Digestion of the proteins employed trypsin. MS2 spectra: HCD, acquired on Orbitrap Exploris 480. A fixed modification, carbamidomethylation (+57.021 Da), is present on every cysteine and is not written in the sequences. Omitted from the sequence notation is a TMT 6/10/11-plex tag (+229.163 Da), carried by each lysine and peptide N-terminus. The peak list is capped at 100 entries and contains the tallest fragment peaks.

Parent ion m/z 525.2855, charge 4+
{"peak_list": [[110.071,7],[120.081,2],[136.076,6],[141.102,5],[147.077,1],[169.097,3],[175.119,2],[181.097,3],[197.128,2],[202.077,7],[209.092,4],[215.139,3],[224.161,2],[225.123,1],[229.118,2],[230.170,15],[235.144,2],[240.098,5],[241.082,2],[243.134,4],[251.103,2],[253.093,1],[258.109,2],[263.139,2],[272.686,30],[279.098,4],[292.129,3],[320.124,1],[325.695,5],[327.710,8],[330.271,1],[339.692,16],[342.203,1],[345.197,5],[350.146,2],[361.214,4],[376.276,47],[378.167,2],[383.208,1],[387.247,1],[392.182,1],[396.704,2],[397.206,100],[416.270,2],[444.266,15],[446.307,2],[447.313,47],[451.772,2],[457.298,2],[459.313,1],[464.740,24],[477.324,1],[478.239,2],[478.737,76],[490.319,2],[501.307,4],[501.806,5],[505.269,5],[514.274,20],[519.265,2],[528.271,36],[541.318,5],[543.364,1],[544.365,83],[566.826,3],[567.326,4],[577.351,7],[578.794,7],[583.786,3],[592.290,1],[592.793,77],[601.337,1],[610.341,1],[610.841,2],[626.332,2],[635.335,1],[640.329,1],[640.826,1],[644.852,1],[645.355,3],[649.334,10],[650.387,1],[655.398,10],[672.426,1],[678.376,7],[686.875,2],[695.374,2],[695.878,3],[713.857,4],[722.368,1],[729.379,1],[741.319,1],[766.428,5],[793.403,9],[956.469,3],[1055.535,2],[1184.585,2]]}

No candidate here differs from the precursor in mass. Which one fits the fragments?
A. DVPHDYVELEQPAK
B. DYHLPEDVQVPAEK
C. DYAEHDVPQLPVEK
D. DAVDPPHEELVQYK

A (DVPHDYVELEQPAK). In terms of matched b and y ions, the counts are 21 for A, 2 for B, 2 for C and 2 for D.

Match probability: 0.99
Peak annotations:
110.071,imm. H
136.076,imm. Y
141.102,int PA-CO
169.097,int PA
197.128,int VP
215.139,int EL-CO
224.161,y2++
225.123,int EL-H2O
229.118,int VE
230.170,cleaved tag
235.144,int YV-CO
240.098,int EQ-H2O
243.134,int EL
251.103,int DY-CO
253.093,int HD
258.109,int EQ
263.139,int YV
272.686,y3++
279.098,int DY
339.692,b4++
342.203,int VEL
345.197,b1
350.146,int PHD
376.276,y1
378.167,int DYV
392.182,int YVE
397.206,b5++
416.270,a2
444.266,b2
447.313,y2
478.737,b6++
505.269,int YVEL
519.265,b7-H2O++
528.271,b7++
541.318,b3
544.365,y3
583.786,b8-H2O++
592.793,b8++
640.329,b9-H2O++
640.826,b9-H2O++ isotope
644.852,y9-NH3++
649.334,b9++
650.387,a4
655.398,y4-NH3
672.426,y4
678.376,b4
713.857,b10++
741.319,int PHDYVE
793.403,b5
956.469,b6
1055.535,b7
1184.585,b8